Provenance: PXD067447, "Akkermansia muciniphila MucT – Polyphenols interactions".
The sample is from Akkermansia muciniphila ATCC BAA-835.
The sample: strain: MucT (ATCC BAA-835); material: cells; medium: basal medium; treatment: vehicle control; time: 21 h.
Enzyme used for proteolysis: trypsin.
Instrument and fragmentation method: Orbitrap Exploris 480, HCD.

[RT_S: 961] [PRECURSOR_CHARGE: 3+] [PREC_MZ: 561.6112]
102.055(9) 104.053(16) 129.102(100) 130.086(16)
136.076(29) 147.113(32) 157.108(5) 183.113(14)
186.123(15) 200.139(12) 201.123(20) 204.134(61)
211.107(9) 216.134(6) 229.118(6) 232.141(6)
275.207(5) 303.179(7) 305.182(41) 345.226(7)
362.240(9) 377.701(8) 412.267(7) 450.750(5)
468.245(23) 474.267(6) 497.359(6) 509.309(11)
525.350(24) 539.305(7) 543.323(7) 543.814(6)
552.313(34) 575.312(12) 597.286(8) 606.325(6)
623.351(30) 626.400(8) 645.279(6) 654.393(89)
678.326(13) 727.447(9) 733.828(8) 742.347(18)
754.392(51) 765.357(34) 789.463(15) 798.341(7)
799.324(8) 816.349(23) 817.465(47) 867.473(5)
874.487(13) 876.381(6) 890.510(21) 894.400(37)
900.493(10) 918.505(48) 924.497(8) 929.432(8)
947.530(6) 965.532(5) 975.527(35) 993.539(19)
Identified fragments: 104.053 (imm(M)) | 129.102 (y(1)-H2O) | 130.086 (y(1)-NH3) | 147.113 (y(1)) | 183.113 (b(2)-NH3) | 200.139 (b(2)) | 275.207 (y(2)) | 362.240 (y(3)) | 377.701 (y(6)^2) | 509.309 (y(4)) | 606.325 (y(5)-NH3) | 623.351 (y(5)) | 645.279 (b(6)) | 733.828 (y(13)-NH3^2) | 742.347 (y(13)^2) | 754.392 (y(6)) | 798.341 (b(8)-H2O) | 799.324 (b(8)-NH3) | 816.349 (b(8)) | 867.473 (y(7)) | 924.497 (y(8)) | 929.432 (b(9))
Proposed sequence: AKTNDDNGLMNFSKK
ID confidence: almost certain, 99%
Modified residues: none
Precursor mass error: +1.4 ppm
From protein: Cytochrome-c peroxidase (Amuc_1091, B2UR32)
Neutral mass: 1681.812 Da
Residues the ladder does not order: A1-K2, T3-D6
Another precursor seems to contribute: RLAAIEYTGK (2+, m/z 561.32): 204.134 (y(2)) | 305.182 (y(3)) | 412.267 (b(4)) | 468.245 (y(4)) | 525.350 (b(5)) | 597.286 (y(5)) | 654.393 (b(6)) | 918.505 (b(8)) | 965.532 (y(9)) | 975.527 (b(9))